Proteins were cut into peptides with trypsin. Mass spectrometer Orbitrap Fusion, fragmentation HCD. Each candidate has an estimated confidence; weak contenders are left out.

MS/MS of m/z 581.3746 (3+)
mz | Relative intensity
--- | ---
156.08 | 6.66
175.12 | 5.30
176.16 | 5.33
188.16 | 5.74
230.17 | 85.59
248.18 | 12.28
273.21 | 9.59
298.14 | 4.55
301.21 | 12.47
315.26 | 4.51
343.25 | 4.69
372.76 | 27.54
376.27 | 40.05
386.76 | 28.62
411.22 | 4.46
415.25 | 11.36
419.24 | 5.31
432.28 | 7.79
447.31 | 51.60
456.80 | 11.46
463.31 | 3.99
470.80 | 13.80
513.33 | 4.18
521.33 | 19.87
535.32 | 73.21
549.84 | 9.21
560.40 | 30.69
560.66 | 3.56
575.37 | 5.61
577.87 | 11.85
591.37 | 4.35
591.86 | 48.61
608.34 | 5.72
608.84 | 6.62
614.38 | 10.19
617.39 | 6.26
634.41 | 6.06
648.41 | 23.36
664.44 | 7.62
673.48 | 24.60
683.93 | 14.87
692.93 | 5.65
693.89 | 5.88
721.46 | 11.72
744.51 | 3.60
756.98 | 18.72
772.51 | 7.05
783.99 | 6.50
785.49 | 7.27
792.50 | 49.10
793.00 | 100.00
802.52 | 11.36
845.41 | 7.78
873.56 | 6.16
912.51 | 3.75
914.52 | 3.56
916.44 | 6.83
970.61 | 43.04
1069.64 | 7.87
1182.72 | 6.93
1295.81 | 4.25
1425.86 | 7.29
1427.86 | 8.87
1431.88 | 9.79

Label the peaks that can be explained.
{"y1 +K[+229.1629]": 376.27, "y2 +A": 447.31, "y3 +I": 560.40, "y4 +L": 673.48, "y5 +E": 802.52, "y6 +A": 873.56, "y7 +P": 970.61, "y8(2+) +K[+229.1629]": 664.44, "y9(2+) +N": 721.46, "b1 +[+229.1629]-A": 301.21, "b2 +N": 415.25, "b3 +K[+229.1629]": 772.51, "b3(2+)": 386.76, "b5(2+) +PA": 470.80, "b6 +E": 1069.64, "b6(2+)": 535.32, "b7 +L": 1182.72, "b7(2+)": 591.86, "b8 +I": 1295.81, "b8(2+)": 648.41, "b9(2+) +A": 683.93, "a1": 273.21, "a3": 744.51, "parent-H2O(3+)": 575.37, "internal PAE": 298.14, "internal PAEL": 411.22, "whole tag": 230.17}

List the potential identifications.
[+229.1629]-ANK[+229.1629]PAELIAK[+229.1629] (confident, 99%)

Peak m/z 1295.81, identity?
The identity of the m/z 1295.81 peak is b8: the first 8 residues (ANKPAELI), charge 1+.

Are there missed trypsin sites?
No.

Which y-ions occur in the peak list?
y1, y2, y3, y4, y5, y6, y7, y8 and y9.